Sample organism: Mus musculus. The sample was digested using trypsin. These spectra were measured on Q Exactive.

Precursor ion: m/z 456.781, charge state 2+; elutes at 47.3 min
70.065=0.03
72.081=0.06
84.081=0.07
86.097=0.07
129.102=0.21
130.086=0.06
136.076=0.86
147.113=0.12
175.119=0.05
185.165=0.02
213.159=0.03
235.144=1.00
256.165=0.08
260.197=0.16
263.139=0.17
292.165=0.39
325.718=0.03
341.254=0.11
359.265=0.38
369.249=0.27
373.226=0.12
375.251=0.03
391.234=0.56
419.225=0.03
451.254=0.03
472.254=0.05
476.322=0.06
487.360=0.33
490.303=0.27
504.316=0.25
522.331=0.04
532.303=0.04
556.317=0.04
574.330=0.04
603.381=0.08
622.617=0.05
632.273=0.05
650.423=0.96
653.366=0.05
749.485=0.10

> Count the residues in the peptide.
7 residues long.

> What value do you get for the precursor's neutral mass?
Mass (neutral) 911.547 Da, computed as (m/z − 1.00728) × 2.

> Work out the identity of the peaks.
y1 at 147.113, y2 at 260.197, y3 at 359.265, y4 at 487.360, y5 at 650.423, y5^2 at 325.718, y6 at 749.485, y6^2 at 375.251, b2 at 263.139, b5 at 653.366, y1-H2O at 129.102, y1-NH3 at 130.086, y3-H2O at 341.254, a2 at 235.144, internal VL-CO at 185.165, internal VL at 213.159, internal YK at 292.165, internal VYK at 391.234, internal VYKV at 490.303, internal YKVL at 504.316, immonium V at 72.081, immonium K-NH3 at 84.081, immonium L/I at 86.097, immonium Y at 136.076

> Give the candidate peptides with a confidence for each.
YVYKVLK
Conf.: near certain